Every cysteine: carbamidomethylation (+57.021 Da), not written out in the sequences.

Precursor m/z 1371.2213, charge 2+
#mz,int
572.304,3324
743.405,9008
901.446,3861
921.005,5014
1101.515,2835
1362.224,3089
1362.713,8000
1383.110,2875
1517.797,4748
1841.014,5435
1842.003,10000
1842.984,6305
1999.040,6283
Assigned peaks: 572.304 is b5; 743.405 is y7; 901.446 is b8; 921.005 is y16^2; 1362.224 is parent-H2O^2; 1362.713 is parent-NH3^2; 1517.797 is y13; 1841.014 is y16; 1842.003 is y16 iso1; 1999.040 is b17
Likeliest peptide: (pyro)-QVFLTSQNPLLFEHTLFPSAEALR (0.60)
Neutral mass: 2740.428 Da

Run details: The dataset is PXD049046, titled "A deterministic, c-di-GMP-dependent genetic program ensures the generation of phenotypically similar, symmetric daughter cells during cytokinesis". Source species: Myxococcus xanthus. For digestion, trypsin was used. Acquired on Orbitrap Exploris 480 with HCD.